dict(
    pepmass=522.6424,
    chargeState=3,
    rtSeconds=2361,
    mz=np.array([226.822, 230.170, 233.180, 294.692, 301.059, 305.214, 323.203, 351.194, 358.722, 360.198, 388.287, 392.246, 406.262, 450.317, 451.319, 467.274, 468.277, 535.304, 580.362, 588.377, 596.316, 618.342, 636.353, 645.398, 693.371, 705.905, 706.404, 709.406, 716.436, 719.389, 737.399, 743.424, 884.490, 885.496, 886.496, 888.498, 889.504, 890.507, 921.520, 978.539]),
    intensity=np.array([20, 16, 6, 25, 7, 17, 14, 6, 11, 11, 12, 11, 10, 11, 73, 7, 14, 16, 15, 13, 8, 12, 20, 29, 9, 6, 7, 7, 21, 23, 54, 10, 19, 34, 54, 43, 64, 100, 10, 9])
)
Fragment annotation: 451.319: y1 +K(tmtpro), 588.377: y2 +H, 294.692: y2^2, 645.398: y3 +G, 323.203: y3^2, 716.436: y4 +A, 358.722: y4^2, 406.262: b1 +(tmtpro)-T, 535.304: b2 +E, 636.353: b3 +T, 737.399: b4 +T, 921.520: b6 +IA, 978.539: b7 +G, 618.342: b3-H2O, 719.389: b4-H2O, 709.406: a4, 305.214: whole tag
Proposed peptides:
* (tmtpro)-TETTIAGHK(tmtpro) 0.99
Calculated mass: 1564.9070 Da | Explained intensity: 43% | Bonds covered: 8 of 8 | Residues whose order the peaks leave open: none

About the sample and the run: Taxon: Bdellovibrio bacteriovorus HD100. Experimental condition: strain: HD100 and K-12 MG1655; material: cell pellet; genotype: wild type; medium: Ca/HEPES buffer. Protease for the digest: trypsin. The instrument was Orbitrap Fusion Lumos.